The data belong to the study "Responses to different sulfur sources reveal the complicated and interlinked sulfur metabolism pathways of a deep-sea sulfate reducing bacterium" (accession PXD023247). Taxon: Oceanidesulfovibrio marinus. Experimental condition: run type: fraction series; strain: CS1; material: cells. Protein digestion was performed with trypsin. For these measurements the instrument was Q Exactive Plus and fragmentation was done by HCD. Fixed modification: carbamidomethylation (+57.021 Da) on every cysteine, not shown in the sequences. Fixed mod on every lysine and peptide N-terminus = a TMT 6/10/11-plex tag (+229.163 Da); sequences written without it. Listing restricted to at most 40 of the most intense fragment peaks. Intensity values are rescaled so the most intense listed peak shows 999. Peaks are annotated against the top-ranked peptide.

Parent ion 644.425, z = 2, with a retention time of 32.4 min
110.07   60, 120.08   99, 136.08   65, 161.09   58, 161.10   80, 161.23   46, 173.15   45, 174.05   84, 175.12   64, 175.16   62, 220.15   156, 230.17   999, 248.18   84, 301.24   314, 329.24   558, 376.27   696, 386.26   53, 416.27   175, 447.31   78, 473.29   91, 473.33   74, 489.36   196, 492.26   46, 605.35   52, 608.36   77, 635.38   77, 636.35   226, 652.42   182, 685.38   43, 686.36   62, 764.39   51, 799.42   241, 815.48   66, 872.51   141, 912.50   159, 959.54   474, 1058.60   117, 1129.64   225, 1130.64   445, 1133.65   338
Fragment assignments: 376.27 = y1 +K, 489.36 = y2 +I, 386.26 = b2 +GV, 230.17 = cleaved tag
Proposed sequence: GVVTAAAIK, probable; alternatively VGVTAAAIK, unlikely
Molecular formula: C53[13C]8H108N12[15N]2O15 | Theoretical neutral mass: 1286.8328 Da | Cleavages seen: 3 of 8 | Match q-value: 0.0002 | Order not fixed by the main ion series: G1-V2, V3-A7
Likely also present: VSGYYIK, charge 2, m/z 644.39; its peaks: 416.27 = b2, 473.29 = b3, 636.35 = b4, 652.42 = y3, 799.42 = b5, 815.48 = y4, 872.51 = y5, 912.50 = b6, 959.54 = y6